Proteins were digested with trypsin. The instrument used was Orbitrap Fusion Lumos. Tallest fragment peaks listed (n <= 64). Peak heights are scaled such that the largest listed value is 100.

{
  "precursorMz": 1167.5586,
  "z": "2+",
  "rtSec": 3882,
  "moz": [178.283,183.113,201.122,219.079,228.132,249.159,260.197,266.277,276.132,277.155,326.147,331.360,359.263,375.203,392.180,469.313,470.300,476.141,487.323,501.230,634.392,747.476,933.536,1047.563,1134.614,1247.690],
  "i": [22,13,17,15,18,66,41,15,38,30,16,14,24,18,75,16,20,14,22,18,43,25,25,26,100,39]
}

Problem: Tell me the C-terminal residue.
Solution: Lysine, i.e. K.

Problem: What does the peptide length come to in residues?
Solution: The peptide has 20 residues.

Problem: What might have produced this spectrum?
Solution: IYDM[Oxidation]DNDGFISNGELFQVLK (0.90)

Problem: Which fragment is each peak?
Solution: 1134.614 = y10, 392.180 = b3, 249.159 = a2, 634.392 = y5, 260.197 = y2, 1247.690 = y11, 276.132 = FQ internal, 277.155 = b2, 747.476 = y6, 933.536 = y8, 359.263 = y3, 487.323 = y4, 470.300 = y4-17, 375.203 = FQV internal, 228.132 = QV internal, 201.122 = IS internal, 469.313 = y4-18, 183.113 = IS-18 internal

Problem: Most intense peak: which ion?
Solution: The ion y10 accounts for m/z 1134.614: the last 10 residues (SNGELFQVLK), charge 1+.

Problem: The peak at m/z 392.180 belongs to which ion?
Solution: m/z 392.180 = b3; the first 3 residues (IYD), charge 1+.

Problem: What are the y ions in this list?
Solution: y2, y3, y4, y5, y6, y8, y10 and y11.

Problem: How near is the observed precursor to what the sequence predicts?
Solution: The expected m/z is 1167.5516, making the error +6.0 ppm.